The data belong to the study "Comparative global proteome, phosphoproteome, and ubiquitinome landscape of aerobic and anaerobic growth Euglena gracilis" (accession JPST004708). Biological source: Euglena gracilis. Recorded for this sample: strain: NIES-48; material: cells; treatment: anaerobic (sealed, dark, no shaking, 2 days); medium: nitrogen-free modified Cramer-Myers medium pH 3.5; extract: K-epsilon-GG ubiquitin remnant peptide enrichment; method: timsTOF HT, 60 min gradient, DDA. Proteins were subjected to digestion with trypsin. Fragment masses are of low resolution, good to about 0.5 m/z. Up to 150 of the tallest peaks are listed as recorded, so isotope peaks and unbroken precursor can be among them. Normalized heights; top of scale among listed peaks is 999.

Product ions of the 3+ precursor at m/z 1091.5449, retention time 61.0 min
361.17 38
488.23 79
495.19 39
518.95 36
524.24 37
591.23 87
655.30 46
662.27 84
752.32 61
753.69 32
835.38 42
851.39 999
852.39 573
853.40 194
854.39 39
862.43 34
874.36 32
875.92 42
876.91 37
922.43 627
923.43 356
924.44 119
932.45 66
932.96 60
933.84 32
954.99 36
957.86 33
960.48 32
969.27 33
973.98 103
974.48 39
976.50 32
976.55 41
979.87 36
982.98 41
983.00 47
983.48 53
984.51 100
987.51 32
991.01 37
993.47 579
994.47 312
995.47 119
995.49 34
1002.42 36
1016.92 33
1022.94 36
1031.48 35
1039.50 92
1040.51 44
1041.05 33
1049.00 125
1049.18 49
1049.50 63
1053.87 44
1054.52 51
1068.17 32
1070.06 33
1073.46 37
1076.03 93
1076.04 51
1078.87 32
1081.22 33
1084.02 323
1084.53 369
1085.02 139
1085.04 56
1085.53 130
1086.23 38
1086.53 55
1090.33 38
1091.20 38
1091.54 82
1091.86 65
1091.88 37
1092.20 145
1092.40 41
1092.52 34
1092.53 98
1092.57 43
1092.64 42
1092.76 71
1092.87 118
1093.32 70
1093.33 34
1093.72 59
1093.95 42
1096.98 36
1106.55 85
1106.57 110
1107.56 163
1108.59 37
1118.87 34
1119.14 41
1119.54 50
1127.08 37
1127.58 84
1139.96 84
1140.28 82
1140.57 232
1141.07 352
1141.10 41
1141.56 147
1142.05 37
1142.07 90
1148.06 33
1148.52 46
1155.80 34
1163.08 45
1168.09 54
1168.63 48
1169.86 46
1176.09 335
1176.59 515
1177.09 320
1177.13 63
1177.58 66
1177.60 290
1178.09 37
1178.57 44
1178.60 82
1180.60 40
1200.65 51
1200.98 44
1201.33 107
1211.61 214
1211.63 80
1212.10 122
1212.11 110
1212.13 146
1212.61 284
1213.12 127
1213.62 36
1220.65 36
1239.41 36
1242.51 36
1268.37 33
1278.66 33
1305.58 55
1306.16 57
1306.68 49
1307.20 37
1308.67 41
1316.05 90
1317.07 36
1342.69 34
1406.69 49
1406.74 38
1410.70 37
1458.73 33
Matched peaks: y6 at 851.39; y7 at 922.43; y8 at 993.47; y6 13C at 852.39; b21^2 at 1084.53; y7 13C at 923.43; b22^2 at 1141.07; b23^2 at 1176.09; y8 13C at 994.47; a11 at 1107.56; y28^3 or b20^2 at 1049.00; y9 at 1106.57; b19-H2O^2 at 973.98; y17^2 at 984.51; b20-H2O^2 at 1039.50; b5 at 591.23; y20^2 at 1127.58; b6 at 662.27; b13 at 1305.58; y11 at 1308.67; y2 at 361.17; y3 at 524.24
Assignment: GAWFEAGDSVDGLKLGFITMAIAAPTEYWR
P(correct): 99%
Other contenders: none
Modifications: none
Elemental formula: C152H222N36O43S
Matched intensity: 39%
Backbone bonds with an ion: 11 of 29